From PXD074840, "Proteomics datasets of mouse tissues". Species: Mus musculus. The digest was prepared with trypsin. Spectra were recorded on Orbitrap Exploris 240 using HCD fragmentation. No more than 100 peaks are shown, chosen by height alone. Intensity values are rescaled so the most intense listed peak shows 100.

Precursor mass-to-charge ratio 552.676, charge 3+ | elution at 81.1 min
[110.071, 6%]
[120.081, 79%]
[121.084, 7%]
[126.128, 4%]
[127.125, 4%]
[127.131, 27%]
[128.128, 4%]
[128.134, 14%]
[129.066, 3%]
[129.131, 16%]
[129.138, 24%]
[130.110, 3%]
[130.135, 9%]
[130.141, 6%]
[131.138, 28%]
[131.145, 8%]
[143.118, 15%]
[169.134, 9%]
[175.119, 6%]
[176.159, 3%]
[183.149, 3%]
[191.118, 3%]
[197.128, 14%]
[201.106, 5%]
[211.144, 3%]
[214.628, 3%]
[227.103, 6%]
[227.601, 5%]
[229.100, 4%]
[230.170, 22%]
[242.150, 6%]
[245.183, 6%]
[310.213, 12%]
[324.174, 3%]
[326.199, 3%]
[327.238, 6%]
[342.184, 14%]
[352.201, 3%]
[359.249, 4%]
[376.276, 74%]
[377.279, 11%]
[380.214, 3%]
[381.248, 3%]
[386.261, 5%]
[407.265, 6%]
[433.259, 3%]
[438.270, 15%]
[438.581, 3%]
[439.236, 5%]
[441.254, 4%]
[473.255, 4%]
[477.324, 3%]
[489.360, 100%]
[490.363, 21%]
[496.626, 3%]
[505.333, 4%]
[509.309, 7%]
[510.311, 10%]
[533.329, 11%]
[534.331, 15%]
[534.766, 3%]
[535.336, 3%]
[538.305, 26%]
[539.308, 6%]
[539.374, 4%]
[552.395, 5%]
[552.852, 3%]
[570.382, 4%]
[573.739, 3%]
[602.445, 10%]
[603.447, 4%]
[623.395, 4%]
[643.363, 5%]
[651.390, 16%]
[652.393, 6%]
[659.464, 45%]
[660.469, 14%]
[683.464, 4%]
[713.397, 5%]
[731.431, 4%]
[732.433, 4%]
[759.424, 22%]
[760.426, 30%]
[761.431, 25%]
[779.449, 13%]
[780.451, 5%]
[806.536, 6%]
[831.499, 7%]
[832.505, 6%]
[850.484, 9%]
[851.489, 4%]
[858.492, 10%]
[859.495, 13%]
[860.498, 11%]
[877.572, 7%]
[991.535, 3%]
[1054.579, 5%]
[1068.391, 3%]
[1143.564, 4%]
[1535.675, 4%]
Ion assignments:
- y2, 489.360
- immonium F, 120.081
- y1, 376.276
- y4, 659.464
- reporter, 131.138
- reporter, 127.131
- b5, 538.305
- reporter, 129.138
- tag ion, 230.170
- y2+i, 490.363
- reporter, 129.131
- b6, 651.390
- int(PVIQ), 438.270
- b3, 342.184
- int(PV), 197.128
- y4+i, 660.469
- reporter, 128.134
- b7, 779.449
- int(IPV), 310.213
- y1+i, 377.279
- y3, 602.445
- a5, 510.311
- reporter, 130.135
- int(PV-28), 169.134
- b8, 850.484
- reporter, 131.145
- immonium F+i, 121.084
- int(PVIQA), 509.309
- y6, 877.572
- b6+i, 652.393
- reporter, 130.141
- y5, 806.536
- b5+i, 539.308
- int(PIPV), 407.265
- y2^2, 245.183
- int(IQ), 242.150
- b4, 439.236
- b10, 1054.579
- b7+i, 780.451
- a2, 201.106
- b2, 229.100
- reporter, 127.125
- reporter, 126.128
- y3+i, 603.447
- reporter, 128.128
- b8+i, 851.489
- y1-17, 359.249
- a6, 623.395
- int(PI), 211.144
- int(PI-28), 183.149
- b3-18, 324.174
Candidate peptides:
- MPIPVIQAFGILK[TMT6plex]: near certain
Elemental formula: C77[13C]4H135N16[15N]O17S | Calculated mass: 1655.0047 Da | Matched intensity: 71% | Backbone bonds with an ion: 11 of 12 | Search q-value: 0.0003 | Protein match: Fumarate hydratase, mitochondrial (Fh, P97807) | Position in protein: 85-97 | Observed mass: 1655.006 Da